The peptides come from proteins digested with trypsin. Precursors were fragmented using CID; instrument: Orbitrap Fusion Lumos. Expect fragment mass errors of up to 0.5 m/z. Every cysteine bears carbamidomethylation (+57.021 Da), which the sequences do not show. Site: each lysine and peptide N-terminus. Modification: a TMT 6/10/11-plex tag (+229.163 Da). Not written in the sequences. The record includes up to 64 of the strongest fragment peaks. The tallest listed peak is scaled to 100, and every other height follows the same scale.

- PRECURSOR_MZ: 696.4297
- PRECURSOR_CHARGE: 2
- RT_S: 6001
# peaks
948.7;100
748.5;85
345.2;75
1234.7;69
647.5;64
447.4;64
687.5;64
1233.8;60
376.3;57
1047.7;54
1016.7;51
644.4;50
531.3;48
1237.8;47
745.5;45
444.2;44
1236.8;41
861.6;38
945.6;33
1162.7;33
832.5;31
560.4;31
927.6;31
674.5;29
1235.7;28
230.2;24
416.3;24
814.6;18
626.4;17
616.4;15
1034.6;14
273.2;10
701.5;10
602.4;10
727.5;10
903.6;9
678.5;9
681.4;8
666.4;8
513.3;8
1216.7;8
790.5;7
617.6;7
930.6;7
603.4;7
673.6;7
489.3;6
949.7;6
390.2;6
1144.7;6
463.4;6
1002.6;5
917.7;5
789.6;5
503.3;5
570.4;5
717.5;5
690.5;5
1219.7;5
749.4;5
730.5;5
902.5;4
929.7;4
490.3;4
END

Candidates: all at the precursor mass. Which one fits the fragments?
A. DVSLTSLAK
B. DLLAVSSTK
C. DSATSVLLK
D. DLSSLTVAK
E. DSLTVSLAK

A, namely DVSLTSLAK. Matched b and y ions by option: 16 for A, 4 for B, 10 for C, 8 for D and 10 for E.

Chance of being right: 0.99
Peak identities:
376.3 → y1
447.4 → y2
560.4 → y3
647.5 → y4
748.5 → y5
861.6 → y6
948.7 → y7
1047.7 → y8
345.2 → b1
444.2 → b2
531.3 → b3
644.4 → b4
745.5 → b5
832.5 → b6
945.6 → b7
1016.7 → b8
730.5 → y5-H2O
930.6 → y7-H2O
513.3 → b3-H2O
626.4 → b4-H2O
727.5 → b5-H2O
814.6 → b6-H2O
927.6 → b7-H2O
416.3 → a2
503.3 → a3
616.4 → a4
717.5 → a5
917.7 → a7
687.5 → prec-H2O 2+
749.4 → y5 13C
949.7 → y7 13C